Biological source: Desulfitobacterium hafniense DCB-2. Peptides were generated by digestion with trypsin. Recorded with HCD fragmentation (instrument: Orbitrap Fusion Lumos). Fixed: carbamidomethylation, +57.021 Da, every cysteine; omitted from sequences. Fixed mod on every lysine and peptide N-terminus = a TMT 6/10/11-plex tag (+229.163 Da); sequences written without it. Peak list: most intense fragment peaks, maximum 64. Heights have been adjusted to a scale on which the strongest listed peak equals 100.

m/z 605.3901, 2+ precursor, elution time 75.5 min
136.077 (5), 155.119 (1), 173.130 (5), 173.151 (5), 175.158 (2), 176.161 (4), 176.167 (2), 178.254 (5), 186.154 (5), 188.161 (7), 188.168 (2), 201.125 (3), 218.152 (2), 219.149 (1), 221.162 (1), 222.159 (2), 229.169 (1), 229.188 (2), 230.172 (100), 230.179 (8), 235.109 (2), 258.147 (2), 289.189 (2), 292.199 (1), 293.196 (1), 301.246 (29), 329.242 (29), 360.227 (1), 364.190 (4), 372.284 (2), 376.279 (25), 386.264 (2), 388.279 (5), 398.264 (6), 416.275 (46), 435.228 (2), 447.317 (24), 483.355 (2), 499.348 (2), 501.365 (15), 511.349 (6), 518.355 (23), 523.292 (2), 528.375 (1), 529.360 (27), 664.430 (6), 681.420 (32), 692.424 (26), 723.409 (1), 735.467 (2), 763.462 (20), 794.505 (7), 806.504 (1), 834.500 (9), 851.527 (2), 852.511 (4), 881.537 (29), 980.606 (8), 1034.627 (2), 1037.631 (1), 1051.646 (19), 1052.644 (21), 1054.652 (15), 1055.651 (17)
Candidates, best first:
  VSIYAAK (very high)
Modified residues: only the fixed ones | Chemical formula: C51[13C]8H98N10[15N]2O14 | Theoretical neutral mass: 1208.7535 Da | Mass error: +10.1 ppm | Share of listed intensity explained: 76% | Bond coverage: 6 of 6 | Organism: Desulfitobacterium hafniense | Observed mass: 1208.766 Da
Fragment matches: 376.279 -> y1 +K | 447.317 -> y2 +A | 518.355 -> y3 +A | 681.420 -> y4 +Y | 794.505 -> y5 +I | 881.537 -> y6 +S | 329.242 -> b1 +V | 416.275 -> b2 +S | 529.360 -> b3 +I | 692.424 -> b4 +Y | 763.462 -> b5 +A | 834.500 -> b6 +A | 398.264 -> b2-H2O | 511.349 -> b3-H2O | 301.246 -> a1 | 388.279 -> a2 | 501.365 -> a3 | 664.430 -> a4 | 735.467 -> a5 | 806.504 -> a6 | 173.130 -> internal SI-CO | 201.125 -> internal SI | 235.109 -> internal YA | 364.190 -> internal SIY | 435.228 -> internal SIYA | 136.077 -> imm(Y) | 230.172 -> intact tag